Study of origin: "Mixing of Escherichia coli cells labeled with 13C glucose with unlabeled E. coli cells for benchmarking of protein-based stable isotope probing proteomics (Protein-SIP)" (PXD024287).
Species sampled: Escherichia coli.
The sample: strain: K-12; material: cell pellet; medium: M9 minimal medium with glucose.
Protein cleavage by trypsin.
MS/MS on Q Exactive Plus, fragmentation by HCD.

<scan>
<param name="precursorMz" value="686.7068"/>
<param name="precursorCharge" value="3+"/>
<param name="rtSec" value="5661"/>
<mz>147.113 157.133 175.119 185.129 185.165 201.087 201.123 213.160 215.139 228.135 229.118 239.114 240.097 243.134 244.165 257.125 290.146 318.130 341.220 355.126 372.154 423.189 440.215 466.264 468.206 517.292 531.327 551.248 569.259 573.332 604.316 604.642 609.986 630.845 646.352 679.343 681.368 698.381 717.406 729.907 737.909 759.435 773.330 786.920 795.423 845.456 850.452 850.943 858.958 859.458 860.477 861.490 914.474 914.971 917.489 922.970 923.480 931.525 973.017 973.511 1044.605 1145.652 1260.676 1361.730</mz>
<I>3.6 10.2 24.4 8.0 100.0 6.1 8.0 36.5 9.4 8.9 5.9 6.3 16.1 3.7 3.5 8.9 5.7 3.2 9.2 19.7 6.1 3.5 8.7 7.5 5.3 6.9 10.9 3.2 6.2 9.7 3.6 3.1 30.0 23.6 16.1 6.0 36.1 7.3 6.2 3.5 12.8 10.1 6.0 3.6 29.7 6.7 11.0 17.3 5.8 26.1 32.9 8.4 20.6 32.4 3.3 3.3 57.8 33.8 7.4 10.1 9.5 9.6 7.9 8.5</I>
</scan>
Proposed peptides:
1. LVQQDLTDTLATLDKIDR	confident, 99%
Modified residues: none
Elemental formula: C88H152N24O32
Calculated monoisotopic mass: 2057.1004 Da
Precursor error: -0.9 ppm
From protein: Mechanosensitive channel MscK (mscK, P77338)
Location: 66-83
Taxon: Escherichia coli
Precursor neutral mass: 2057.099 Da
Annotated peaks: 157.133 int LA-CO, 175.119 y1, 185.129 int LA, 185.165 a2, 201.123 int DL-CO, 213.160 b2, 215.139 int LT, 228.135 int VQ, 229.118 int DL, 257.125 int QQ, 290.146 y2, 318.130 int TDT, 341.220 b3, 372.154 int QQD, 466.264 y8(2+), 531.327 y4, 573.332 y10(2+), 630.845 y11(2+), 646.352 y5, 681.368 y12(2+), 737.909 y13(2+), 759.435 y6, 795.423 y14(2+), 850.452 y15-H2O(2+), 850.943 y15-NH3(2+), 859.458 y15(2+), 860.477 y7, 914.474 y16-H2O(2+), 914.971 y16-NH3(2+), 923.480 y16(2+), 931.525 y8, 973.017 y17(2+), 973.511 y17(2+) M+1, 1044.605 y9, 1145.652 y10, 1260.676 y11, 1361.730 y12